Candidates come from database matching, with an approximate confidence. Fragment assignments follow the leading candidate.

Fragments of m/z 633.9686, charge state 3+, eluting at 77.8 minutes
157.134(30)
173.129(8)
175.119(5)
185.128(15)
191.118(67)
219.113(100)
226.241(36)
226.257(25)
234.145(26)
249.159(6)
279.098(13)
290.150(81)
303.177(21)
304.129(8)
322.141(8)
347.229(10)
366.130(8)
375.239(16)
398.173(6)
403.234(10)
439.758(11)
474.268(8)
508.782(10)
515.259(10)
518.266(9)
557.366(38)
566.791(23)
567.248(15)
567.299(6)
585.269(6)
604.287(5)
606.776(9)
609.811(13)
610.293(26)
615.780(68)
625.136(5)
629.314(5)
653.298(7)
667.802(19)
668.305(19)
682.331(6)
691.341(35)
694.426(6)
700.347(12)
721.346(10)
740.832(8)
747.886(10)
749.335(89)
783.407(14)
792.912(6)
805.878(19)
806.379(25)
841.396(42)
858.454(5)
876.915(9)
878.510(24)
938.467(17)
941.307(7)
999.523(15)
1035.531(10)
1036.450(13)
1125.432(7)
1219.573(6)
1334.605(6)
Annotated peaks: 234.145 y2+ +SK | 347.229 y3+ +L | 557.366 y5+ +PL | 694.426 y6+ +H | 878.510 y8+ +PS | 439.758 y8++ | 1219.573 y11+ +SSS[Phospho] | 610.293 y11++ | 1334.605 y12+ +D | 667.802 y12++ | 749.335 y13++ +Y | 805.878 y14++ +I | 841.396 y15++ +A | 876.915 y16++ +A | 219.113 b2+ +FA | 290.150 b3+ +A | 403.234 b4+ +I | 474.268 y9-H3PO4++ | 700.347 y13-H3PO4++ | 191.118 a2+ | 375.239 a4+ | 157.134 internal-AI-CO | 185.128 internal-AI | 279.098 internal-YD | 366.130 internal-YDS | 668.305 y12++ iso1 | 806.379 y14++ iso1
Match: FAAIYDSSS[Phospho]PSHPLLSK
Confidence: highly likely
PTMs: phosphorylation on S9
Chemical formula: C83H127N20O29P
Explained intensity: 61%
Bonds covered: 11 of 16
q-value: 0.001
Measured neutral mass: 1898.884 Da

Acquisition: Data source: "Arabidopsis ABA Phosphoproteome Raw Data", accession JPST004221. The biological source of the sample is Arabidopsis thaliana. Sample details: strain: Col-0; genotype: wild type; material: root; treatment: abscisic acid (ABA); dose: 50 µM; time: 0 min; extract: phosphopeptide enrichment (HAMMOC). Peptides were produced with trypsin as the protease. MS/MS on Q Exactive, fragmentation by HCD.